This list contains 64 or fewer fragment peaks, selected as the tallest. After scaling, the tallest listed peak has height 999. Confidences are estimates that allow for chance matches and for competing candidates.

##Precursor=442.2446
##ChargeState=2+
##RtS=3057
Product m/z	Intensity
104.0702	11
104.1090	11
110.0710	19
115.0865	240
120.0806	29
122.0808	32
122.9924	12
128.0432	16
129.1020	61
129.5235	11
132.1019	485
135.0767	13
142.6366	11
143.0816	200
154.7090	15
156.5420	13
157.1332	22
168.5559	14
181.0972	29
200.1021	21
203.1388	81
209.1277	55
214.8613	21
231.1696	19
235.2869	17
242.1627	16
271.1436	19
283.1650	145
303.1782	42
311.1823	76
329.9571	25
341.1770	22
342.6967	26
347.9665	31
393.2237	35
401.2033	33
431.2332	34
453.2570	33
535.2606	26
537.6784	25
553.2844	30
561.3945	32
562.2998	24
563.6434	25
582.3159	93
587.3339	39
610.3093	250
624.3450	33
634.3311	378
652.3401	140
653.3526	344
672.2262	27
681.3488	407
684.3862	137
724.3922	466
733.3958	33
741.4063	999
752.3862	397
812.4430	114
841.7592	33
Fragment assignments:
* 132.1019 = y1 +L
* 203.1388 = y2 +A
* 431.2332 = y4 +PM
* 587.3339 = y5 +R
* 684.3862 = y6 +P
* 342.6967 = y6^2
* 741.4063 = y7 +G
* 812.4430 = y8 +A
* 143.0816 = b2 +AA
* 200.1021 = b3 +G
* 453.2570 = b5 +PR
* 681.3488 = b7 +PM
* 341.1770 = b7^2
* 752.3862 = b8 +A
* 115.0865 = a2
* 653.3526 = a7
* 724.3922 = a8
* 311.1823 = int GPR
First choice: AAGPRPMAL (99%)
Modified residues: none | Chemical formula: C38H66N12O10S | Calculated monoisotopic mass: 882.4746 Da | Intensity explained: 68% | Cleavages seen: 7 of 8 | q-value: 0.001 | Protein's organism: Homo sapiens | Residues whose order the peaks leave open: P6-M7

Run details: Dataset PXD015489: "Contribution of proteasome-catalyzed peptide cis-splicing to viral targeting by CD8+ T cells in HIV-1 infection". Sample origin: Homo sapiens. The sample: strain: CD4.221 HLA-C*03:03 transfectant; material: B cell line cells; treatment: HIV-1 NL4-3 infection; extract: HLA class I-bound peptides (W6/32 immunoprecipitation). The experiment did not involve protease digestion of the sample. Instrument = Orbitrap Fusion Lumos.